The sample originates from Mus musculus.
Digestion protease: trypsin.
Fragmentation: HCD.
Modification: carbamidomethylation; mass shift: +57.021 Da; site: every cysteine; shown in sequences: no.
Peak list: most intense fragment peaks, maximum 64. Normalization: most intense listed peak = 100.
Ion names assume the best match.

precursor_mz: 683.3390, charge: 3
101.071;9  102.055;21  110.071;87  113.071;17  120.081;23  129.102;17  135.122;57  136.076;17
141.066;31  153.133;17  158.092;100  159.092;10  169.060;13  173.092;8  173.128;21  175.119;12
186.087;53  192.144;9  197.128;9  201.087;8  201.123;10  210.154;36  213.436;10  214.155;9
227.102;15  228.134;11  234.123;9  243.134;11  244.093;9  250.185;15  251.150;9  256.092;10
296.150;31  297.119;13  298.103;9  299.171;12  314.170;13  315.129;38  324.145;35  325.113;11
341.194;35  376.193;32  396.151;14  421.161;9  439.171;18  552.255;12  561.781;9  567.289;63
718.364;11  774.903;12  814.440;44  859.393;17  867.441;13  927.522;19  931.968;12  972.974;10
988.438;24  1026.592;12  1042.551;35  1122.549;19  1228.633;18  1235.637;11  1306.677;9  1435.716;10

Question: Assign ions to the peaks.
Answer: y1+ at 153.133, y2+ at 210.154, y3+ at 341.194, y5+ at 567.289, y7+ at 859.393, y8+ at 988.438, y9+ at 1122.549, y9++ at 561.781, y10+ at 1235.637, y11+ at 1306.677, y12+ at 1435.716, y12++ at 718.364, y13++ at 774.903, y15++ at 867.441, y16++ at 931.968, b2+ at 186.087, b3+ at 315.129, y1-H2O+ at 135.122, y2-H2O+ at 192.144, b2-NH3+ at 169.060, b3-H2O+ at 297.119, b3-NH3+ at 298.103, b10-H2O+ at 1042.551, a2+ at 158.092, AE-CO internal at 173.092, AE internal at 201.087, EP internal at 227.102, IE internal at 243.134, EN internal at 244.093, NAI internal at 299.171, AIE internal at 314.170, imm E at 102.055, imm Y at 136.076

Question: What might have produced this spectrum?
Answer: NAENAIEALK[+6.0201]EYEPEMGK[+6.0201]
Estimated probability: 0.99
Competing matches: none

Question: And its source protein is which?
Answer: Sarcoplasmic/endoplasmic reticulum calcium ATPase 1 (Atp2a1, Q8R429), residues 111 to 128 (other genes whose proteins hold it: 1).